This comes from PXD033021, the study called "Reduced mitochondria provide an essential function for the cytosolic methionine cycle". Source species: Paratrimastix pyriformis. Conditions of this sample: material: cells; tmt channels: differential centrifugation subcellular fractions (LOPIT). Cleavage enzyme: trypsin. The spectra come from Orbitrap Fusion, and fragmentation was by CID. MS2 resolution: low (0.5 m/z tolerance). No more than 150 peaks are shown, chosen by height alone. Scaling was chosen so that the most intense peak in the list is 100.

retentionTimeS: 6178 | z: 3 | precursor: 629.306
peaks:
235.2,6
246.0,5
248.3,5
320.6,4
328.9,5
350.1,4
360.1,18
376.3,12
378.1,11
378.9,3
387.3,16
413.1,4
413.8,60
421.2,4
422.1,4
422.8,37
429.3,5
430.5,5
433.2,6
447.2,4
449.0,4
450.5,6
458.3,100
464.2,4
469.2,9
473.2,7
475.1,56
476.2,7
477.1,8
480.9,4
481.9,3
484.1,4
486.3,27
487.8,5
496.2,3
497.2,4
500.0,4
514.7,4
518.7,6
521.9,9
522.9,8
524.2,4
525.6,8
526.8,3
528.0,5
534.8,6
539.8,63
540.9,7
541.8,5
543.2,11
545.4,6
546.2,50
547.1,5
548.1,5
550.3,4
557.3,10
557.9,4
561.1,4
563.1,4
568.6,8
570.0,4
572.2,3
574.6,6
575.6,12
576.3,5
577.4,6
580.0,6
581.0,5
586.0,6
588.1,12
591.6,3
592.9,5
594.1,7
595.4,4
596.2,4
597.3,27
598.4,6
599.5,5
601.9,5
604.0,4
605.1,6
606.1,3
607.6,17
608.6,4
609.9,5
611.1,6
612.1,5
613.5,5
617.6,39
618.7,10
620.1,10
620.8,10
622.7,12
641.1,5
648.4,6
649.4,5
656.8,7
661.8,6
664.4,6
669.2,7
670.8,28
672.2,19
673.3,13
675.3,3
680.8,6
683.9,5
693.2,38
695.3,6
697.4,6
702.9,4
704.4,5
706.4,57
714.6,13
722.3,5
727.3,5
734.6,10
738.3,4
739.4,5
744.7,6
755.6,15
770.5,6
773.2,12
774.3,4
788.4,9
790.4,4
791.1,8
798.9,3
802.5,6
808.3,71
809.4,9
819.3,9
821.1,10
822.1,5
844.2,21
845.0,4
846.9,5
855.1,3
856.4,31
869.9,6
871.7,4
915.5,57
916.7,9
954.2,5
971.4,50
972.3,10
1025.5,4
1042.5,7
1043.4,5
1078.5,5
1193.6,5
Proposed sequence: (+229.16)-QAGWTAAYDFADNAR
Confidence: 99%
Elemental formula: C81[13C]4H121N22[15N]O26 | Matched intensity: 53% | Backbone bonds with an ion: 11 of 14 | Organism: Paratrimastix pyriformis
Matched peaks: y2 +AR (246.0), y3 +N (360.1), y4 +D (475.1), y5 +A (546.2), y6 +F (693.2), y7 +D (808.3), y8 +Y (971.4), y9 +A (1042.5), y9++ (521.9), y10++ +A (557.3), y11++ +T (607.6), b4 (672.2), b5++ +T (387.3), b6 +A (844.2), b6++ (422.8), b7 +A (915.5), b8 +Y (1078.5), b8++ (539.8), b9 +D (1193.6), b9++ (597.3), b10++ +F (670.8), b11++ +A (706.4), b13++ +DN (821.1), b14++ +A (856.4), b3-NH3 (469.2), b7++ or a3 (458.3), b3 or y8++ (486.3), y4 iso1 (476.2), y5 iso1 (547.1), y7 iso1 (809.4), b6 iso1 (845.0), y8 iso1 (972.3), y9 iso1 (1043.4)